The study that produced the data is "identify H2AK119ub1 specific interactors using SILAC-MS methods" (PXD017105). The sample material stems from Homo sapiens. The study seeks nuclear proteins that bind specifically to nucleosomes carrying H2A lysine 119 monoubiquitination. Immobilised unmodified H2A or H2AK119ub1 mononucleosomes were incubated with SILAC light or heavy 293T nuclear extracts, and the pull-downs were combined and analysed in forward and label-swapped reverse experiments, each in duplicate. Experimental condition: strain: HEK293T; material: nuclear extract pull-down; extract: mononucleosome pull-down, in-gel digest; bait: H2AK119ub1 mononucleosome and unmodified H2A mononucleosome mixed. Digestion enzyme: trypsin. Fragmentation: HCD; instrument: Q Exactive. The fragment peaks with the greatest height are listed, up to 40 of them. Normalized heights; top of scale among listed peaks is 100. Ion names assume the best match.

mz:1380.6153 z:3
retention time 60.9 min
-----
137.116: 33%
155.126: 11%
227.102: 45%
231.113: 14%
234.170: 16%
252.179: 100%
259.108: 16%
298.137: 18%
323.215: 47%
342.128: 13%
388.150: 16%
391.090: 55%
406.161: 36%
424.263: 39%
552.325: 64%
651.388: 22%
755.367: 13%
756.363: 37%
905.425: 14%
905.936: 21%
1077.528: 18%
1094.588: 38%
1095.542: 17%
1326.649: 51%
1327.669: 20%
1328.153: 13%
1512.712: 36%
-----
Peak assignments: y1 at 155.126, y2 at 252.179, y3 at 323.215, y4 at 424.263, y5 at 552.325, y6 at 651.388, y10 at 1094.588, b3 at 406.161, b6 at 756.363, b9 at 1095.542, y1-H2O at 137.116, y2-H2O at 234.170, b2-H2O at 259.108, b3-H2O at 388.150, b9-H2O at 1077.528, PE internal at 227.102, MV internal at 231.113, PEA internal at 298.137, DPE internal at 342.128, C[+57.0215]DD internal at 391.090
Interpretation: EFEVK[+8.0142]DPELEAQGDDMVC[+57.0215]DDPEAGEMTSENLVQTAPK[+8.0142]
Probability correct: 90%
Could also be: none
Mods: a heavy SILAC label on K5, carbamidomethylation on C18 and a heavy SILAC label on K37 | Formula: C159[13C]12H267N39[15N]4O69S3 | Calculated mass: 4138.8152 Da | Error: +2.1 ppm | Intensity explained: 80% | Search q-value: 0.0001 | Source protein: ATP-dependent RNA helicase DDX24 (DDX24, Q9GZR7) | Location: 117-153 | Observed mass: 4138.824 Da